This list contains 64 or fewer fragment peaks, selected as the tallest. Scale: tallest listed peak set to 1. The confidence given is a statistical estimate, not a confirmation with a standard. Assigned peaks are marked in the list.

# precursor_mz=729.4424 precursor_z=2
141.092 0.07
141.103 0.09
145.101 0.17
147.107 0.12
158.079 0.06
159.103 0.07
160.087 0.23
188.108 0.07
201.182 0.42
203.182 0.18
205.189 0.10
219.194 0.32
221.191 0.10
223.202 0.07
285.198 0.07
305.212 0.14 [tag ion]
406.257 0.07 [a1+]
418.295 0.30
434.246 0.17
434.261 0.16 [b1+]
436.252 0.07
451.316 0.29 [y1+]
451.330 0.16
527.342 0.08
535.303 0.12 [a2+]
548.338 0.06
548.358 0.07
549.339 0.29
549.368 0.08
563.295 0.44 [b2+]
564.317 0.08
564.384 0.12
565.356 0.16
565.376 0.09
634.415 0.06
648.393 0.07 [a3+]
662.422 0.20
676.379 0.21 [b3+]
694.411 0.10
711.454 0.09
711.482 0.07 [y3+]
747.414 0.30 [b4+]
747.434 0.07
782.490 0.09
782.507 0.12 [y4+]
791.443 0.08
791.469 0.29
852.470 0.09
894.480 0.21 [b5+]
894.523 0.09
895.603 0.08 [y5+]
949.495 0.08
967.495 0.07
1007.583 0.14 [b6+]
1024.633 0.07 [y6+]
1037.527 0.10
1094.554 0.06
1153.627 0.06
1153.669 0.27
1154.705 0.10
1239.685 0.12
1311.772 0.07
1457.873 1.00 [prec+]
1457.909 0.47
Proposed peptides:
- [iTRAQ8plex]-EEIAFLK[iTRAQ8plex]: 0.95
Modifications: an iTRAQ 8-plex tag on the N-terminus and an iTRAQ 8-plex tag on K7; Precursor error: -3.3 ppm; Share of listed intensity explained: 35%; Measured neutral mass: 1456.870 Da; Stretches of unproven order: none

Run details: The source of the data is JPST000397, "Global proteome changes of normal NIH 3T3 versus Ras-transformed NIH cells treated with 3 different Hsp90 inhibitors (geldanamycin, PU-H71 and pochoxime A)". The sample material stems from Mus musculus. Sample conditions: material: cultured fibroblast cells; time: 24 h treatment; medium: DMEM with 10% fetal bovine serum; mixed in run: normal NIH-3T3 and Ras-transformed NIH-3T3 cells treated with vehicle (DMSO), geldanamycin, PU-H71 or pochoxime A. Enzymatic digestion was performed using trypsin. Acquisition instrument: TripleTOF 5600.